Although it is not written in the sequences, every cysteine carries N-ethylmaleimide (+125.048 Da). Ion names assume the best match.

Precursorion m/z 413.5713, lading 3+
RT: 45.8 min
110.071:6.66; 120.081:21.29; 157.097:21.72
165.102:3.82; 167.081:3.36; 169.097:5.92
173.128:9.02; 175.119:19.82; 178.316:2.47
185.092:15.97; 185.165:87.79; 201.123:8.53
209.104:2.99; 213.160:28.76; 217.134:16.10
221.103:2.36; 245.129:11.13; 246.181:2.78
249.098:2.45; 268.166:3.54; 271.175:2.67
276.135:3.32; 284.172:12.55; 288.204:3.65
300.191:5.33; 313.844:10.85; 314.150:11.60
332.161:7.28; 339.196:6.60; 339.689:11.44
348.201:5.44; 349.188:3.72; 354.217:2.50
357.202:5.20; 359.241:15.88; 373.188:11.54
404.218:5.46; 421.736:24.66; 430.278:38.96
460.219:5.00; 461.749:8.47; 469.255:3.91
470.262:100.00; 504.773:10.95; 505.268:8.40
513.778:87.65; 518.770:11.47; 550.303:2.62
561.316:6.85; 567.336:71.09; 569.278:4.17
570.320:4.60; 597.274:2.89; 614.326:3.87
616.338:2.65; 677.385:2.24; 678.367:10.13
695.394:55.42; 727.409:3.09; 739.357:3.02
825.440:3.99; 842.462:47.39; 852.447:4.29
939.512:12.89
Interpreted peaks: 110.071 immonium H, 120.081 immonium F, 157.097 internal SP-CO, 167.081 internal SP-H2O, 173.128 internal LS-CO, 175.119 y1, 185.092 internal SP, 185.165 a2, 201.123 internal LS, 209.104 internal HA, 213.160 b2, 217.134 internal PF-CO, 245.129 internal PF, 271.175 y2-NH3, 276.135 internal FQ, 284.172 y5++, 288.204 y2, 300.191 b3, 313.844 y8+++, 314.150 internal SPF-H2O, 332.161 internal SPF, 339.689 y6-NH3++, 348.201 y6++, 359.241 y3, 373.188 internal PFQ, 421.736 y7++, 430.278 y4, 460.219 internal SPFQ, 461.749 y8-NH3++, 470.262 y8++, 504.773 y9-H2O++, 505.268 y9-NH3++, 513.778 y9++, 561.316 y10-H2O++, 567.336 y5, 570.320 y10++, 678.367 y6-NH3, 695.394 y6, 825.440 y7-NH3, 842.462 y7, 939.512 y8
Sequence: VLSPFQHAAIR, very high
Precursor error: -0.9 ppm | Explained intensity: 90% | Backbone bonds with an ion: 10 of 10 | Source protein: GDA1/CD39 (Nucleoside phosphatase) family-domain containing protein (FGENESH: predicted gene_1.534, A0A0K3C765) | Residues: 622-632 | Precursor neutral mass: 1237.692 Da | Order not fixed by the main ion series: none

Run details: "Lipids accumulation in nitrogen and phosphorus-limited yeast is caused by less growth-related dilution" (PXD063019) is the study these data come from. Species in the dataset: Yarrowia lipolytica and Rhodotorula toruloides. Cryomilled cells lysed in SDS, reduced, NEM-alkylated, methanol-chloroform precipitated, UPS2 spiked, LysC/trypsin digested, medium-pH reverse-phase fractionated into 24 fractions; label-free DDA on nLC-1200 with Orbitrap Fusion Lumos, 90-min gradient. The sample: strain: IFO0880; material: cells; method: label-free data-dependent acquisition, Orbitrap Fusion Lumos. Cleaved with trypsin. Fragmentation | HCD.